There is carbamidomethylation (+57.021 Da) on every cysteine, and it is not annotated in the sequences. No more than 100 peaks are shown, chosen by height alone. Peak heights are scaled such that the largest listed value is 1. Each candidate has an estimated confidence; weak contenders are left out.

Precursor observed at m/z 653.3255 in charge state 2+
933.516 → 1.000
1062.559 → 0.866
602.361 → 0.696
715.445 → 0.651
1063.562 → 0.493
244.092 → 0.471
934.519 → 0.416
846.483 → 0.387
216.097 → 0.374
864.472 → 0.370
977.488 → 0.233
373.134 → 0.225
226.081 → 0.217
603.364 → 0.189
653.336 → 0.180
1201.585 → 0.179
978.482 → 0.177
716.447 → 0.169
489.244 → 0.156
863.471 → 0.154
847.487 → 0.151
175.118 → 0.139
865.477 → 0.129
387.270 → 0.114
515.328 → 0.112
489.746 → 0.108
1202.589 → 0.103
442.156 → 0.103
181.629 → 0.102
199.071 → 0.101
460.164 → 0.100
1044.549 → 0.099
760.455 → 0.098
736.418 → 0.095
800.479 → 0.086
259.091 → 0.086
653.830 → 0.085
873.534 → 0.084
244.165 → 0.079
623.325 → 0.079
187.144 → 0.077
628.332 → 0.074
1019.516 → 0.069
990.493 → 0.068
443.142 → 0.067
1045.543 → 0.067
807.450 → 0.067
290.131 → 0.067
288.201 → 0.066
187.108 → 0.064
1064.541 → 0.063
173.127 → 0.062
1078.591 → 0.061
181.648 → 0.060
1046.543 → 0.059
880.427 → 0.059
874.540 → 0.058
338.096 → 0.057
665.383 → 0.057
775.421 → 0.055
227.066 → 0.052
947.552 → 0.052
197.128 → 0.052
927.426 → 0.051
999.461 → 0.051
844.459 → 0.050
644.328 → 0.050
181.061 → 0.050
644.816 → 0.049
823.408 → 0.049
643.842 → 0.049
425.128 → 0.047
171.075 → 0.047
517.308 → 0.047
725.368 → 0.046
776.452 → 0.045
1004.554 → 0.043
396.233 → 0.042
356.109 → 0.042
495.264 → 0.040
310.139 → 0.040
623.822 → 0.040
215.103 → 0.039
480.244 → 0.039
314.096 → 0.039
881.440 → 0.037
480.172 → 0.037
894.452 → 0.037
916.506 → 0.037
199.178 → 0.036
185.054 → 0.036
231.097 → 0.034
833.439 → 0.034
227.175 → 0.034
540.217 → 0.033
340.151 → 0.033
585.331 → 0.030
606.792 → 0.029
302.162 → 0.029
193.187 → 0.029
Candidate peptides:
1. NEESMLSQVLR - near certain, 99%
Chemical formula: C53H92N16O20S; Precursor mass error: -2.3 ppm; Intensity explained: 59%; Backbone bonds with an ion: 9 of 10; Protein match: ISWI chromatin-remodeling complex ATPase ISW1 (ISW1, P38144); Residues: 331-341; Taxon: Saccharomyces cerevisiae; Precursor neutral mass: 1304.636 Da
Annotated peaks: 175.118 (y1), 288.201 (y2), 387.270 (y3), 515.328 (y4), 602.361 (y5), 715.445 (y6), 846.483 (y7), 933.516 (y8), 1062.559 (y9), 244.092 (b2), 373.134 (b3), 460.164 (b4), 585.331 (y5-NH3), 1044.549 (y9-H2O), 226.081 (b2-H2O), 227.066 (b2-NH3), 356.109 (b3-NH3), 442.156 (b4-H2O), 443.142 (b4-NH3), 216.097 (a2), 644.816 (precursor-NH3^2+), 231.097 (internal EE-CO), 259.091 (internal EE), 603.364 (y5 iso1), 716.447 (y6 iso1), 847.487 (y7 iso1), 934.519 (y8 iso1), 1063.562 (y9 iso1)

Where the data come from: Sampled organism(s): Saccharomyces cerevisiae. Sample details: strain: BY4741; material: isolated vacuoles; genotype: vps35 deletion; time: stationary phase. The proteins had been digested by trypsin. Instrument: Orbitrap Eclipse (fragmentation by HCD).